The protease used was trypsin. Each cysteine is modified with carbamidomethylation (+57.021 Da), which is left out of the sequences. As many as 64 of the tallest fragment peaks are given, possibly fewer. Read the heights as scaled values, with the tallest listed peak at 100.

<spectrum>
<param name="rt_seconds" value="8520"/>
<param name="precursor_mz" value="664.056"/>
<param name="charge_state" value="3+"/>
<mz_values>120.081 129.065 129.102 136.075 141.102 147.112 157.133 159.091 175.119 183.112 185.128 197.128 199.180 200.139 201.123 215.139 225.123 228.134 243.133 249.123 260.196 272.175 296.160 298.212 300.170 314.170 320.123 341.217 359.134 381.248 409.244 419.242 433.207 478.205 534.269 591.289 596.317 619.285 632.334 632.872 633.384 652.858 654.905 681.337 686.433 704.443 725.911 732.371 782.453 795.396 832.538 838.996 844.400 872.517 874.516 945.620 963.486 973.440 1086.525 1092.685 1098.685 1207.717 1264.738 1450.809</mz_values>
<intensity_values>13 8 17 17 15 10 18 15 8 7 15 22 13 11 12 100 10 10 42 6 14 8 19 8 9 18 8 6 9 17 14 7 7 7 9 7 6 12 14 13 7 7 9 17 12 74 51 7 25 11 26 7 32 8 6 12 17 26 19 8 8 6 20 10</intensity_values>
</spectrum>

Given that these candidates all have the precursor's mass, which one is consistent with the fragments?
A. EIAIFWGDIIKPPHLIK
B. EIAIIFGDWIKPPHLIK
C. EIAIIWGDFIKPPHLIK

C = EIAIIWGDFIKPPHLIK. Matched fragment ions of the b and y series: 10 for A, 12 for B and 16 for C.

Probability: 0.99
Fragment annotation: 215.139 -> a2; 704.443 -> y6; 725.911 -> y12 2+; 243.133 -> b2; 832.538 -> y7; 782.453 -> y13 2+; 1264.738 -> y11; 296.160 -> b3-H2O; 314.170 -> b3; 157.133 -> internal-IA-CO; 129.102 -> y1-H2O; 185.128 -> internal-IA; 159.091 -> immonium W; 409.244 -> b4-H2O; 260.196 -> y2; 120.081 -> immonium F; 632.872 -> y11 2+; 945.620 -> y8; 147.112 -> y1; 225.123 -> b2-H2O; 1450.809 -> y12; 359.134 -> internal-WGD; 300.170 -> internal-IW; 1092.685 -> y9; 298.212 -> internal-IAI; 272.175 -> internal-IW-CO; 320.123 -> internal-GDF; 838.996 -> y14 2+; 433.207 -> internal-GDFI; 874.516 -> y15 2+; 1207.717 -> y10